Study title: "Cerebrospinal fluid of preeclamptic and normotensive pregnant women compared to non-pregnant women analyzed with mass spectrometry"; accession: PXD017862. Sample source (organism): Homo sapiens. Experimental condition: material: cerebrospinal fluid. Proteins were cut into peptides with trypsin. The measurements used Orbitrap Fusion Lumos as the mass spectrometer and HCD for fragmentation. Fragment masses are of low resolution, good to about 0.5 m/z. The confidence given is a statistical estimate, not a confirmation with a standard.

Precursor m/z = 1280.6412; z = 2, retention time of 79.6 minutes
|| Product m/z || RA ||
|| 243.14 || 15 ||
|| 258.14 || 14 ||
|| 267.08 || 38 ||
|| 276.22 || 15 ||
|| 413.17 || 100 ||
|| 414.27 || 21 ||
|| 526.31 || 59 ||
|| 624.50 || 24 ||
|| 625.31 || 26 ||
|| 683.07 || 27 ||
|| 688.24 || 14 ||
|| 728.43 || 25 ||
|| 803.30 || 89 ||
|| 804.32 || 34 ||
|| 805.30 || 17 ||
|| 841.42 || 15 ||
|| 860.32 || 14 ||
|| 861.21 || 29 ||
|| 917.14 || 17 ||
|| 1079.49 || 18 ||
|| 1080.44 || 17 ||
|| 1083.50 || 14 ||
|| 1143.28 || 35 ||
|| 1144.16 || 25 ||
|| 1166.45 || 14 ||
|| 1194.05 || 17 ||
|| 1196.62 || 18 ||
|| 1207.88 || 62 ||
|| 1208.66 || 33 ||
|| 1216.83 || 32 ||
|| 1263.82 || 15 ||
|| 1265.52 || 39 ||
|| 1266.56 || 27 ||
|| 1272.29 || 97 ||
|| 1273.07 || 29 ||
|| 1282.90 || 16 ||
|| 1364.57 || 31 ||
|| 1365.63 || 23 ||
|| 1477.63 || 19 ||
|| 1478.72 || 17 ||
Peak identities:
ion	m/z
y2	276.22
y3	413.17
y4	526.31
y5	625.31
y6	728.43
y7	841.42
y9	1083.50
y10	1196.62
b6	688.24
b7	803.30
b9	1079.49
b10	1166.45
b11	1265.52
b12	1364.57
b12²⁺	683.07
b13	1477.63
b15²⁺	860.32
b16²⁺	917.14
b20²⁺	1143.28
b21²⁺	1207.88
y2-H2O	258.14
y3 13C	414.27
b7 13C	804.32
b11 13C	1266.56
b12 13C	1365.63
b13 13C	1478.72
Best match: RMPCAEDYLSVVLNQLCVLHEK
Match confidence: very high, 99%
Formula: C111H182N30O33S3
Monoisotopic mass: 2559.2648 Da
Precursor mass error: +1.2 ppm
Explained intensity: 66%
Bonds covered: 14 of 21
Taxon: Homo sapiens